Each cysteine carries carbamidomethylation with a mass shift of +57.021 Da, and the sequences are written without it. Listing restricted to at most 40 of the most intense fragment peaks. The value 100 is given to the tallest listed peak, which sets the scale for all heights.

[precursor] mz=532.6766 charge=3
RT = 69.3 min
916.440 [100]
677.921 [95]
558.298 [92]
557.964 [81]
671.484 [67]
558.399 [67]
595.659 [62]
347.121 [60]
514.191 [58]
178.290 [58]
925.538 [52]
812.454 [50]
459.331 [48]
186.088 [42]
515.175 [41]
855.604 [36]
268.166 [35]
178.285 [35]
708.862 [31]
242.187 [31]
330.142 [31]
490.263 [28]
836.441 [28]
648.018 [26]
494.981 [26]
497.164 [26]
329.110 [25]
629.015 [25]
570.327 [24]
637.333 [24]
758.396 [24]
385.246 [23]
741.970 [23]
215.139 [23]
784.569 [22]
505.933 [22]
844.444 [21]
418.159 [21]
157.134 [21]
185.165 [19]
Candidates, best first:
1. LKE[+14.0157]NLEALLVALKK (more likely than not)
2. LKENLE[+14.0157]ALLVALKK (less likely)
Taxon: Escherichia coli
Measured neutral mass: 1595.008 Da
Explained peaks, taking the likeliest candidate:
459.331: y4
558.399: y5
671.484: y6
784.569: y7
855.604: y8
677.921: y12²⁺
741.970: y13²⁺
494.981: y13³⁺
242.187: b2
385.246: b3
812.454: b7
925.538: b8

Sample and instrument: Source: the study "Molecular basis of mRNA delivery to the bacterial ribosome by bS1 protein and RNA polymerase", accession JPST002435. The biological material was derived from Escherichia coli. Sample conditions: fraction: peptide SEC fraction 9. The proteins were cleaved with trypsin. Note that the data were acquired on Orbitrap Fusion Lumos with HCD fragmentation.